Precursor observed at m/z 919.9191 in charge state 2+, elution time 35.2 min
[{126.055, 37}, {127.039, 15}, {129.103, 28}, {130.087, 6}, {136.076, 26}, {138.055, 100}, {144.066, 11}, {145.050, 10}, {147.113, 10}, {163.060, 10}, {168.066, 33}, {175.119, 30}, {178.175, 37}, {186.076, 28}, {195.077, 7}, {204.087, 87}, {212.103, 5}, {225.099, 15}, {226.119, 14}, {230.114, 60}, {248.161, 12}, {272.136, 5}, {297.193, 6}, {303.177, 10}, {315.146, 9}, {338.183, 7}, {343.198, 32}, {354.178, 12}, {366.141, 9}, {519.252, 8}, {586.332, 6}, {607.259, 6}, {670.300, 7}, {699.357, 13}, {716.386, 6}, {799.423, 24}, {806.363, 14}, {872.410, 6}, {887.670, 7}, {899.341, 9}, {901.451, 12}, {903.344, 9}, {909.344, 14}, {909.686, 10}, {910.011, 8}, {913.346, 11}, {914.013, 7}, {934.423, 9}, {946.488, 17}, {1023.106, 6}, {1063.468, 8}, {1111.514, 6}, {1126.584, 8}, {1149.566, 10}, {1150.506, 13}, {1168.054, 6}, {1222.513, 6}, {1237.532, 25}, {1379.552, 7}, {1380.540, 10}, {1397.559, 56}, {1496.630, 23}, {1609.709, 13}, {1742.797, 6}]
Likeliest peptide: TQLVC(+57.02)SSEQGTESEQR [firm]
Modified residues: carbamidomethylation on C5
Error: +6.8 ppm
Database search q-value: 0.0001
Source protein: AP-4 complex accessory subunit Tepsin (Tepsin, Q3U3N6)
What each peak is: [(175.12, "y1+ +R"), (303.18, "y2+ +Q"), (519.25, "y4+ +SE"), (806.36, "y7+ +GTE"), (934.42, "y8+ +Q"), (1063.47, "y9+ +E"), (1150.51, "y10+ +S"), (1237.53, "y11+ +S"), (1397.56, "y12+ +C(+57.02)"), (1496.63, "y13+ +V"), (1609.71, "y14+ +L"), (230.11, "b2+ +TQ"), (343.20, "b3+ +L"), (1379.55, "y12-H2O+"), (1380.54, "y12-NH3+"), (212.10, "b2-H2O+")]

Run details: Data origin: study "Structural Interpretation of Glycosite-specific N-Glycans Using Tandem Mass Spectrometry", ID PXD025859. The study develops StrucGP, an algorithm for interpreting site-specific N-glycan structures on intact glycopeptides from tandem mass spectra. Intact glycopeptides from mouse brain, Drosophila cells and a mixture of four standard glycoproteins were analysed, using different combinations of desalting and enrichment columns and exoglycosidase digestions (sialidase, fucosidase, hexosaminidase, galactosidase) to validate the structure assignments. Sample details: organism: Mus musculus; material: brain; treatment: hexosaminidase. Cleaved with trypsin. The fragmentation method was HCD, and the measurements were made on Orbitrap Fusion Lumos.